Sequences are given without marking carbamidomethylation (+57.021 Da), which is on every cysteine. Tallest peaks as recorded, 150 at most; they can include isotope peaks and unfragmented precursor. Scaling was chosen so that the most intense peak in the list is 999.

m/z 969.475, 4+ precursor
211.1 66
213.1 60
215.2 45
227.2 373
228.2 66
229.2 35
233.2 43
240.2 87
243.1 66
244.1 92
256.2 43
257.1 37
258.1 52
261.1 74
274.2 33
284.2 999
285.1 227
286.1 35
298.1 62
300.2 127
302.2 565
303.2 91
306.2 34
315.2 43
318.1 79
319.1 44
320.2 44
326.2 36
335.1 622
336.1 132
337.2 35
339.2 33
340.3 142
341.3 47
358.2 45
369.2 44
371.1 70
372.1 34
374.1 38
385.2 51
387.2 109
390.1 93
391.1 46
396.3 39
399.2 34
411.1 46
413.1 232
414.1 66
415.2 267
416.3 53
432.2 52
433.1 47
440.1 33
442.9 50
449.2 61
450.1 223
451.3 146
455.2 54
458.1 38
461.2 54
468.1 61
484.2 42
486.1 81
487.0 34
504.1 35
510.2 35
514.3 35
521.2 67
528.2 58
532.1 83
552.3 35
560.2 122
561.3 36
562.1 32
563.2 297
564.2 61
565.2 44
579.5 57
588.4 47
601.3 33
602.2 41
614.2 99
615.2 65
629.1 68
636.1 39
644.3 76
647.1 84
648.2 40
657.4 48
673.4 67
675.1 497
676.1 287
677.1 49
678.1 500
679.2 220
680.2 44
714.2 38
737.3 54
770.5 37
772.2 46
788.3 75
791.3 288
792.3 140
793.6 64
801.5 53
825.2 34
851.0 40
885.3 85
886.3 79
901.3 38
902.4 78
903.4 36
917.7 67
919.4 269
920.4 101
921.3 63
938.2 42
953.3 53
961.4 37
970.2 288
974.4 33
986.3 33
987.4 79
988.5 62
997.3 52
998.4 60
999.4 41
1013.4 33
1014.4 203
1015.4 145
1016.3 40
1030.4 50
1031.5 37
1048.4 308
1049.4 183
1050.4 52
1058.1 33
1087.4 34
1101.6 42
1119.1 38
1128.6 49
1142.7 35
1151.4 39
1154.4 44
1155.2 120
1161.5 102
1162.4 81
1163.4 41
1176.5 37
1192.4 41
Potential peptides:
#1 STIIPEWFDPIEPDSWKPYINGQIEQIDIDCR (90%)
Modified residues: only the fixed ones; Theoretical neutral mass: 3873.8560 Da; Bond coverage: 11 of 31; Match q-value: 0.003; Source protein: Dimodular nonribosomal peptide synthase (dhbF, P45745); Protein positions: 2321-2352; Organism: Bacillus subtilis
Assigned peaks: 274.2 -> a3, 284.2 -> b3-H2O, 302.2 -> b3, 335.1 -> y2, 387.2 -> a4, 415.2 -> b4, 416.3 -> b4 M+1, 450.1 -> y3, 563.2 -> y4, 564.2 -> y4 M+1, 678.1 -> y5, 679.2 -> y5 M+1, 791.3 -> y6, 792.3 -> y6 M+1, 919.4 -> y7, 920.4 -> y7 M+1, 974.4 -> b8, 1048.4 -> y8, 1049.4 -> y8 M+1, 1161.5 -> y9, 1162.4 -> y9 M+1

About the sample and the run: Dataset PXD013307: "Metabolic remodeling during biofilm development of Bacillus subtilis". The analysed material came from Bacillus subtilis subsp. subtilis NCIB 3610 = ATCC 6051 = DSM 10. Experimental condition: strain: NCIB 3610; material: pellicle biofilm cells; time: 28 h. The digesting enzyme was trypsin. Acquired with HCD fragmentation. Fragment masses are of low resolution, good to about 0.5 m/z.